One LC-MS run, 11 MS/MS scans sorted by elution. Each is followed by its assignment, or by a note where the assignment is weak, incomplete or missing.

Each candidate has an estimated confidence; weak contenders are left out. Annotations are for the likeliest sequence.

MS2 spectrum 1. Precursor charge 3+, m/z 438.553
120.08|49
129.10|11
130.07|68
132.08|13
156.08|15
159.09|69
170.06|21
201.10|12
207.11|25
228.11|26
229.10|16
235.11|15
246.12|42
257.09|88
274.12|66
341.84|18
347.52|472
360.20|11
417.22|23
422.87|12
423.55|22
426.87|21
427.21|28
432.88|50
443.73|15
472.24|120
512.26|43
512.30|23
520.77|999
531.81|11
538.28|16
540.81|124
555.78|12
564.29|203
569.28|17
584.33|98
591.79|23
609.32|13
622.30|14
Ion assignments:
| m/z | ion |
|---|---|
| 159.09 | Imm-W |
| 246.12 | a2 |
| 274.12 | b2 |
| 347.52 | y11 3+ |
| 360.20 | y4 |
| 417.22 | y5 |
| 432.88 | prec-NH3 3+ |
| 443.73 | y9 2+ |
| 472.24 | y10 2+ |
| 512.26 | y11-NH3 2+ |
| 520.77 | y11 2+ |
| 555.78 | y12-NH3 2+ |
| 564.29 | y12 2+ |
Proposed peptide: WSPGARNQGGGAR
Confidence in the match: almost certain, 99%
Modifications: none
Explained intensity: 73%

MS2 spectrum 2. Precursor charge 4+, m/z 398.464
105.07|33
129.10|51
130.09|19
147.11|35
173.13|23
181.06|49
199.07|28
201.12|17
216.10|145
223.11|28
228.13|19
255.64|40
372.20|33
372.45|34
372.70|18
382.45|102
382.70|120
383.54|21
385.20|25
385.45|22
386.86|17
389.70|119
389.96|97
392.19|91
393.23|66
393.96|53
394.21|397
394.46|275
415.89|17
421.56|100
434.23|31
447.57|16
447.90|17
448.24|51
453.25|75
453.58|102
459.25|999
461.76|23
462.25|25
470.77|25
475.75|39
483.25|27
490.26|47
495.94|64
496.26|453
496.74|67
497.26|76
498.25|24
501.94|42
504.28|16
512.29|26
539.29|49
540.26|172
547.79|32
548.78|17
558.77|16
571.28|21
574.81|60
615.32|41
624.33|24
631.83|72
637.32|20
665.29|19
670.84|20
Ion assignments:
| m/z | ion |
|---|---|
| 129.10 | y1-H2O |
| 130.09 | y1-NH3 |
| 147.11 | y1 |
| 199.07 | b2-NH3 |
| 216.10 | b2 |
| 228.13 | int(LN) |
| 383.54 | y10 3+ |
| 393.96 | prec-H2O 4+ |
| 394.21 | prec-NH3 4+ |
| 394.46 | prec-NH3 4+ iso1 |
| 421.56 | y11 3+ |
| 434.23 | y4 |
| 459.25 | y12 3+ |
| 461.76 | y8-H2O 2+ |
| 462.25 | y8-NH3 2+ |
| 470.77 | y8 2+ |
| 501.94 | y13 3+ |
| 539.29 | y9 2+ |
| 571.28 | y5 |
| 574.81 | y10 2+ |
| 631.83 | y11 2+ |
Proposed peptide: SQLNAHQKIHTGEK
Confidence in the match: almost certain, 99%
Modifications: none
Explained intensity: 51%

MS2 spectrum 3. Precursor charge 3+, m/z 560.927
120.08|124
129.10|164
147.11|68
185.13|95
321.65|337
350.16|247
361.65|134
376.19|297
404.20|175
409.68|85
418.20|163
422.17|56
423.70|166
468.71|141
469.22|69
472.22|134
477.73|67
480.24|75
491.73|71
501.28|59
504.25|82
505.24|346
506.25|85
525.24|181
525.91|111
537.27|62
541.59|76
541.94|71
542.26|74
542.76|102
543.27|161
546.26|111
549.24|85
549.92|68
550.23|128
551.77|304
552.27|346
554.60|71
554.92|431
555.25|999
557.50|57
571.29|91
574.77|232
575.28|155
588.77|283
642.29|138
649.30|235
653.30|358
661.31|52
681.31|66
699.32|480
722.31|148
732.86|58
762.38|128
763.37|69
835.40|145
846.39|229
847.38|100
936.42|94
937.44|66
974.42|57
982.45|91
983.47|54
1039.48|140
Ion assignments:
| m/z | ion |
|---|---|
| 120.08 | Imm-F |
| 321.65 | y6 2+ |
| 350.16 | y7 2+ |
| 361.65 | b5 2+ |
| 376.19 | y4 |
| 409.68 | b6-NH3 2+ |
| 418.20 | b6 2+ |
| 423.70 | y8 2+ |
| 480.24 | y9 2+ |
| 491.73 | b7 2+ |
| 505.24 | y5 |
| 537.27 | y10 2+ |
| 554.92 | prec-H2O 3+ |
| 555.25 | prec-NH3 3+ |
| 588.77 | b9 2+ |
| 642.29 | y6 |
| 653.30 | b10 2+ |
| 681.31 | y12 2+ |
| 699.32 | y7 |
| 722.31 | b5 |
| 835.40 | b6 |
| 846.39 | y8 |
| 982.45 | b7 |
| 1039.48 | b8 |
Proposed peptide: YRC(cam)QNLFGHEGGSR
Confidence in the match: almost certain, 99%
Modifications: carbamidomethylation on C3
Explained intensity: 55%

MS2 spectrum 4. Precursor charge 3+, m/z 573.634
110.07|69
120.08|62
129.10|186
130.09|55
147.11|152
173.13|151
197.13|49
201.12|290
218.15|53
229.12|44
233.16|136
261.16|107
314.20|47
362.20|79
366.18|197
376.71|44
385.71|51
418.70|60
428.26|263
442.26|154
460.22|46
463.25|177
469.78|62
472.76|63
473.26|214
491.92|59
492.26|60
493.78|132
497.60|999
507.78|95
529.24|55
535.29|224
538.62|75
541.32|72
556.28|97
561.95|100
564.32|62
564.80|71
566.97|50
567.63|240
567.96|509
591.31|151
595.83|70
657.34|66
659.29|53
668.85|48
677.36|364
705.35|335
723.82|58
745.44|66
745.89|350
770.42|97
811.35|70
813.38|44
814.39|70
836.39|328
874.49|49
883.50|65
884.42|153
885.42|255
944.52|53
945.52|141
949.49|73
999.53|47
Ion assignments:
| m/z | ion |
|---|---|
| 110.07 | Imm-H |
| 129.10 | y1-H2O |
| 130.09 | y1-NH3 |
| 147.11 | y1 |
| 201.12 | a2 |
| 229.12 | b2 |
| 362.20 | y3 |
| 366.18 | b3 |
| 376.71 | b6-H2O 2+ |
| 385.71 | b6 2+ |
| 418.70 | y7 2+ |
| 442.26 | b7 2+ |
| 463.25 | y4 |
| 497.60 | y12 3+ |
| 507.78 | b8 2+ |
| 529.24 | b4 |
| 535.29 | y13 3+ |
| 556.28 | b9-NH3 2+ |
| 567.63 | prec-H2O 3+ |
| 567.96 | prec-NH3 3+ |
| 591.31 | y5 |
| 595.83 | y10 2+ |
| 657.34 | b5 |
| 668.85 | y11-NH3 2+ |
| 677.36 | y11 2+ |
| 705.35 | y6 |
| 745.89 | y12 2+ |
| 770.42 | b6 |
| 836.39 | y7 |
| 883.50 | b7 |
Proposed peptide: DLHYKLIMNQTSQK
Confidence in the match: almost certain, 99%
Modifications: none
Explained intensity: 65%

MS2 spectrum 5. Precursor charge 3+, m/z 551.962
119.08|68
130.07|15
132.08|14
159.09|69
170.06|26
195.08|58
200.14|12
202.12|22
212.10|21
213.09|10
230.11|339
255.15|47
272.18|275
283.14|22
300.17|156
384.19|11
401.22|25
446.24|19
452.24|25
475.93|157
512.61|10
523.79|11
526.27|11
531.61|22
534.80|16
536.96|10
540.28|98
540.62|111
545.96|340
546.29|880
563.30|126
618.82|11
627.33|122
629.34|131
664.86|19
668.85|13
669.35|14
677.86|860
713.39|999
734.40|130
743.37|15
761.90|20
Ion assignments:
| m/z | ion |
|---|---|
| 159.09 | Imm-W |
| 202.12 | int(TQ-CO) |
| 212.10 | int(TQ-H2O) |
| 230.11 | int(TQ) |
| 272.18 | a2 |
| 300.17 | b2 |
| 401.22 | b3 |
| 452.24 | y12 3+ |
| 534.80 | y9 2+ |
| 545.96 | prec-H2O 3+ |
| 546.29 | prec-NH3 3+ |
| 563.30 | y10 2+ |
| 618.82 | y11-NH3 2+ |
| 627.33 | y11 2+ |
| 668.85 | y12-H2O 2+ |
| 669.35 | y12-NH3 2+ |
| 677.86 | y12 2+ |
| 734.40 | y13 2+ |
Proposed peptide: WLTQGSYTSVSIRR
Confidence in the match: highly likely, 90%
Modifications: none
Explained intensity: 64%

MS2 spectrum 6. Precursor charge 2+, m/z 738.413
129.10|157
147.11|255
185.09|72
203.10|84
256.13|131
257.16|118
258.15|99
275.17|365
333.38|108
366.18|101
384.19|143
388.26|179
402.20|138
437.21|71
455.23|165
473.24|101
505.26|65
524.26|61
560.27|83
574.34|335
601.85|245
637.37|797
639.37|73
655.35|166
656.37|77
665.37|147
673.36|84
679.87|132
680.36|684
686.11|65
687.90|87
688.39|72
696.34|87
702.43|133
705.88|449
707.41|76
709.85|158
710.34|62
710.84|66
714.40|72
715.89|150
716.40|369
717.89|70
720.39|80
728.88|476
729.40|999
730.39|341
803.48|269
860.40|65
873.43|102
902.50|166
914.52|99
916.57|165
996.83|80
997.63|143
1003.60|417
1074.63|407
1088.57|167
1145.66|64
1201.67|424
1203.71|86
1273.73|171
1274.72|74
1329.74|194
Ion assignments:
| m/z | ion |
|---|---|
| 129.10 | y1-H2O |
| 147.11 | y1 |
| 185.09 | b2-H2O |
| 203.10 | b2 |
| 256.13 | b3-H2O |
| 257.16 | y2-H2O |
| 258.15 | y2-NH3 |
| 275.17 | y2 |
| 384.19 | b5-H2O |
| 388.26 | y3 |
| 402.20 | b5 |
| 455.23 | b6-H2O |
| 473.24 | b6 |
| 560.27 | b7 |
| 574.34 | y4 |
| 601.85 | y11 2+ |
| 637.37 | y12 2+ |
| 655.35 | b8-H2O |
| 656.37 | b13-H2O 2+ |
| 665.37 | b13 2+ |
| 673.36 | b8 |
| 687.90 | y13 2+ |
| 702.43 | y5 |
| 729.40 | prec-H2O 2+ |
| 803.48 | y6 |
| 902.50 | b10 |
| 916.57 | y7 |
| 1003.60 | y8 |
| 1074.63 | y9 |
| 1088.57 | b11 |
| 1145.66 | y10 |
| 1201.67 | b12 |
| 1273.73 | y12 |
| 1329.74 | b13 |
Proposed peptide: TTAGAASLTKWIQK
Confidence in the match: almost certain, 99%
Modifications: none
Explained intensity: 63%

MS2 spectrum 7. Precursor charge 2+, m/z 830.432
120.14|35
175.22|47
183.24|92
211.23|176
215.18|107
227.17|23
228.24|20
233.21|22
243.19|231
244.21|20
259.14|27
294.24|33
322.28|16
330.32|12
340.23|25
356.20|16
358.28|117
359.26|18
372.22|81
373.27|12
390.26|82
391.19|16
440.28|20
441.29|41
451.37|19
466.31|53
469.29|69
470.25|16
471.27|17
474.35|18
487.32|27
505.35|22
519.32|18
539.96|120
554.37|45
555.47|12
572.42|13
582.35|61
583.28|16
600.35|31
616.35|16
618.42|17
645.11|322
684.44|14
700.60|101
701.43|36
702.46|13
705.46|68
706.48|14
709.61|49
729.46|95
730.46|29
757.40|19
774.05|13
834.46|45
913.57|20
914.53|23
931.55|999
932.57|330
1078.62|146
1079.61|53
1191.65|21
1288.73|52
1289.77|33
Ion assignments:
| m/z | ion |
|---|---|
| 600.35 | y5-H2O |
| 1191.65 | y10 |
Proposed peptide: LEEPLFPESLDSKR
Confidence in the match: about even, 60%

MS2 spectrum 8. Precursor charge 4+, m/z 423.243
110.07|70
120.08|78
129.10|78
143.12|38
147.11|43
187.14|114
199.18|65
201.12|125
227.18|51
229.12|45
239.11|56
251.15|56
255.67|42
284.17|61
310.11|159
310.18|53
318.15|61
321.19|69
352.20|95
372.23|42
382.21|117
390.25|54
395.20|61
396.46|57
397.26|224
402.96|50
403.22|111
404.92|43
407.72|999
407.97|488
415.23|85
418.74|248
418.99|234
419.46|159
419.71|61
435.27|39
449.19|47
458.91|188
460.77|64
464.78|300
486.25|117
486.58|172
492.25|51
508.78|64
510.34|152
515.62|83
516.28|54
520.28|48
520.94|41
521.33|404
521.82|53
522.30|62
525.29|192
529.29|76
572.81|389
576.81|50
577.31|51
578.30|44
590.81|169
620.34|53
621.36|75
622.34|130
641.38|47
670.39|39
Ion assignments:
| m/z | ion |
|---|---|
| 110.07 | Imm-H |
| 120.08 | Imm-F |
| 129.10 | y1-H2O |
| 147.11 | y1 |
| 239.11 | b2 |
| 255.67 | y4 2+ |
| 284.17 | y2 |
| 321.19 | y5 2+ |
| 352.20 | b3 |
| 397.26 | y3 |
| 418.74 | prec-H2O 4+ |
| 418.99 | prec-NH3 4+ |
| 460.77 | b8 2+ |
| 508.78 | y8 2+ |
| 510.34 | y4 |
| 516.28 | b9-H2O 2+ |
| 525.29 | b9 2+ |
| 590.81 | b10 2+ |
| 621.36 | y10 2+ |
| 641.38 | y5 |
Proposed peptide: HTLPPKVFEMLLHK
Confidence in the match: almost certain, 99%
Modifications: none
Explained intensity: 28%

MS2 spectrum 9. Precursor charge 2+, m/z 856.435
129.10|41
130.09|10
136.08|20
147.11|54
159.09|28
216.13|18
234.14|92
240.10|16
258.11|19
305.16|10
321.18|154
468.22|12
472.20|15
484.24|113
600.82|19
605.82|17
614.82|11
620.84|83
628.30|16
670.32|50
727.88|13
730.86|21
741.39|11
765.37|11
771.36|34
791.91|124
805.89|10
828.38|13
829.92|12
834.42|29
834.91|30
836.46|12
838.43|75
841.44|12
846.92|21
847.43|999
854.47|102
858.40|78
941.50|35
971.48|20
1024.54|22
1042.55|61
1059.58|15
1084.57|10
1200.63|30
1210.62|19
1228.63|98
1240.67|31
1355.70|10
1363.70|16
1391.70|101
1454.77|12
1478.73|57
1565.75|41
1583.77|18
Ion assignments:
| m/z | ion |
|---|---|
| 129.10 | y1-H2O |
| 130.09 | y1-NH3 |
| 136.08 | Imm-Y |
| 147.11 | y1 |
| 159.09 | Imm-W |
| 216.13 | y2-H2O |
| 234.14 | y2 |
| 240.10 | b2-H2O |
| 258.11 | b2 |
| 321.18 | y3 |
| 472.20 | b4 |
| 484.24 | y4 |
| 605.82 | b10-H2O 2+ |
| 614.82 | b10 2+ |
| 620.84 | y10 2+ |
| 628.30 | b5 |
| 670.32 | y5 |
| 727.88 | y12 2+ |
| 730.86 | b12-H2O 2+ |
| 741.39 | b6 |
| 771.36 | y6 |
| 791.91 | y13 2+ |
| 836.46 | b7-H2O |
| 847.43 | prec-H2O 2+ |
| 854.47 | b7 |
| 858.40 | y7 |
| 941.50 | b8 |
| 971.48 | y8 |
| 1024.54 | b9-H2O |
| 1042.55 | b9 |
| 1084.57 | y9 |
| 1200.63 | a10 |
| 1210.62 | b10-H2O |
| 1228.63 | b10 |
| 1240.67 | y10 |
| 1355.70 | y11 |
| 1363.70 | a11 |
| 1391.70 | b11 |
| 1454.77 | y12 |
| 1478.73 | b12 |
| 1565.75 | b13 |
Proposed peptide: EQVDRLLSTWYSSK
Confidence in the match: almost certain, 99%
Modifications: none
Explained intensity: 90%

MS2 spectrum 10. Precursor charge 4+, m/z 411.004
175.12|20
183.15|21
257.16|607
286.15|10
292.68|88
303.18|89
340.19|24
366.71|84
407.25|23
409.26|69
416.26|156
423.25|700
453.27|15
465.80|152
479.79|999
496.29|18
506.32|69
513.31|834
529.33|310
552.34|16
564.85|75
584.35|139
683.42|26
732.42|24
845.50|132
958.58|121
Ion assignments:
| m/z | ion |
|---|---|
| 175.12 | y1 |
| 257.16 | y4 2+ |
| 286.15 | y2-NH3 |
| 292.68 | y5 2+ |
| 303.18 | y2 |
| 340.19 | int(PEL) |
| 366.71 | b6 2+ |
| 407.25 | b3 |
| 409.26 | b11 3+ |
| 416.26 | y3 |
| 423.25 | b7 2+ |
| 453.27 | int(PELL) |
| 479.79 | b8 2+ |
| 496.29 | y4-NH3 |
| 506.32 | b4 |
| 513.31 | y4 |
| 529.33 | b9 2+ |
| 552.34 | int(PELLV) |
| 564.85 | b10 2+ |
| 584.35 | y5 |
| 683.42 | y6 |
| 732.42 | b6 |
| 845.50 | b7 |
| 958.58 | b8 |
Proposed peptide: RLHVPELLVAPLQR
Confidence in the match: almost certain, 99%
Modifications: none
Explained intensity: 96%

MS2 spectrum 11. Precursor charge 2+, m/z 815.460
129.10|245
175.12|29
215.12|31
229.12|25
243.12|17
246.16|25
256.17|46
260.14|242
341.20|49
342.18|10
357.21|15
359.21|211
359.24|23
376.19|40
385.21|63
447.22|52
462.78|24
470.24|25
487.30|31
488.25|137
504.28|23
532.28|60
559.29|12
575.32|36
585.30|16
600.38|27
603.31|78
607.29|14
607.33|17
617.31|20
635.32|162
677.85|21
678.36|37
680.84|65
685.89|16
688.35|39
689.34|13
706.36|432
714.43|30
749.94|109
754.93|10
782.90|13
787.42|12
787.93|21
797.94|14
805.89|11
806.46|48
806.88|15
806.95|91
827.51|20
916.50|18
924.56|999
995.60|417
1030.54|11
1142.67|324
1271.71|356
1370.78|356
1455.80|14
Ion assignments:
| m/z | ion |
|---|---|
| 175.12 | y1 |
| 229.12 | int(VE) |
| 243.12 | b2-NH3 |
| 246.16 | y2 |
| 260.14 | b2 |
| 341.20 | b3-H2O |
| 342.18 | b3-NH3 |
| 357.21 | int(KVE) |
| 359.21 | b3 |
| 359.24 | y3 |
| 376.19 | int(VEF) |
| 447.22 | int(VEFA) |
| 462.78 | y8 2+ |
| 470.24 | b4-H2O |
| 487.30 | y4 |
| 488.25 | b4 |
| 504.28 | int(KVEF) |
| 600.38 | y5 |
| 607.33 | a5 |
| 617.31 | b5-H2O |
| 635.32 | b5 |
| 678.36 | a6 |
| 685.89 | y12 2+ |
| 688.35 | b6-H2O |
| 706.36 | b6 |
| 714.43 | y6 |
| 749.94 | y13 2+ |
| 806.95 | prec-NH3 2+ |
| 827.51 | y7 |
| 916.50 | b8 |
| 924.56 | y8 |
| 995.60 | y9 |
| 1030.54 | b9 |
| 1142.67 | y10 |
| 1271.71 | y11 |
| 1370.78 | y12 |
| 1455.80 | b13 |
Proposed peptide: MKVEFAPLNIQLAR
Confidence in the match: almost certain, 99%
Modifications: none
Explained intensity: 84%

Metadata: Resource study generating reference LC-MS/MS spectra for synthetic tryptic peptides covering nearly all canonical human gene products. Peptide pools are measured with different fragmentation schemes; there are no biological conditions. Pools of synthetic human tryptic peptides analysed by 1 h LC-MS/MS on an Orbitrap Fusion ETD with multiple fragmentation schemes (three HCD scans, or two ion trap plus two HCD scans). Experimental condition: run type: standard. MS2 fragmentation method: HCD. No biological sample was used; the peptides were synthesised.